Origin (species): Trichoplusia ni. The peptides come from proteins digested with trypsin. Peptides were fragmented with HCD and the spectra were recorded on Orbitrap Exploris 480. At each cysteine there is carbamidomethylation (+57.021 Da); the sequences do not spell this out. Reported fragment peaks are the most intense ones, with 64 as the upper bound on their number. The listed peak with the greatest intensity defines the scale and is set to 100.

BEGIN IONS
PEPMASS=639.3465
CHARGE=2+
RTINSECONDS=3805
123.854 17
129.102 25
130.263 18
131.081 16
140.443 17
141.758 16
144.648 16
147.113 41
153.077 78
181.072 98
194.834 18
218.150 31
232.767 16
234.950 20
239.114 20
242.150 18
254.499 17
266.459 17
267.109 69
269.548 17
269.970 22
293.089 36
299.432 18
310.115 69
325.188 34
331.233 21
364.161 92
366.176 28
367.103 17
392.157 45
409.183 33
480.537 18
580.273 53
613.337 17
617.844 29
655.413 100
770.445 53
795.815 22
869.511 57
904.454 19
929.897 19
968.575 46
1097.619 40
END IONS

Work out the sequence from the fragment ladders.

Since the precursor at m/z 639.3465 has charge 2+, its neutral mass is 1276.678 Da.

y ladder as read from the C-terminus, with water plus a proton (19.018) as the base:
y1 147.113: +128.095 = K
y2 218.150: +71.037 = A
y3 331.233: +113.083 = L/I
y(n) 655.413: +324.180 = a gap (residues unknown)
y(n) 770.445: +115.032 = D
y(n) 869.511: +99.066 = V
y(n) 968.575: +99.064 = V
y(n) 1097.619: +129.044 = E
Spacing between the final y ion and MH+: 180.07 = H with the terminal +43.01

b fragments, read from the N-terminus, starting with one proton (1.007):
b1 181.072: +180.065 = H with the terminal +43.01
b2 310.115: +129.043 = E
b3 409.183: +99.068 = V

Combined: (carb)-HEVVD{324.180}LAK. These steps give only the mass of each gap. Each L may be isoleucine.

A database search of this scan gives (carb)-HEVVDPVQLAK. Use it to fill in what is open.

- PVQ: calculated 324.180, observed 324.180
The peptide's calculated mass is 1276.678 Da.

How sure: high
Ion assignments: y1 147.113, y2 218.150, y3 331.233, y6 655.413, y7 770.445, y8 869.511, y9 968.575, y10 1097.619, b1 181.072, b2 310.115, b3 409.183, y1-H2O 129.102, a1 153.077, internal-QL 242.150, internal-PVQ 325.188